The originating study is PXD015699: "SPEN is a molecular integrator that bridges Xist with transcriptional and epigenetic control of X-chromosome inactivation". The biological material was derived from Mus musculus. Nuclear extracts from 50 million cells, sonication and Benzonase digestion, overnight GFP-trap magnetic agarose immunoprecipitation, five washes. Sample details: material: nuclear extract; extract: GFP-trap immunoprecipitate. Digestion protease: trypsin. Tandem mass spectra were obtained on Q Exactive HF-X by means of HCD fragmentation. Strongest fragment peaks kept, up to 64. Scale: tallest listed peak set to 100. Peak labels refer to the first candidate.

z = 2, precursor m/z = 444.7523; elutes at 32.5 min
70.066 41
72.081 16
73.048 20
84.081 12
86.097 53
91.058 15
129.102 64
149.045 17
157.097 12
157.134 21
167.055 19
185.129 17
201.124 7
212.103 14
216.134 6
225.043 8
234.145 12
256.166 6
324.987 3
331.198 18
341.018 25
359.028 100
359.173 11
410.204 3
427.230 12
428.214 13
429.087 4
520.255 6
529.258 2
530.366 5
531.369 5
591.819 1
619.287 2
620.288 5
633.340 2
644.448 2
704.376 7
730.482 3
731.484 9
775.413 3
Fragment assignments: K-NH3 immonium 84.081, L/I immonium 86.097, y(1)-H2O 129.102, a(2) 157.134, b(2) 185.129, b(3) 256.166, y(4) 520.255, y(5) 633.340, y(6) 704.376, y(7) 775.413
Top candidate: LAALMQNK - secure
Modifications: none
Formula: C38H69N11O11S
Theoretical neutral mass: 887.4899 Da
Precursor error: +0.2 ppm
Matched intensity: 32%
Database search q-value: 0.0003
Protein match: Transcription factor Ovo-like 2 (Ovol2, Q8CIV7)
Precursor neutral mass: 887.490 Da
Residues the ladder does not order: M5-K8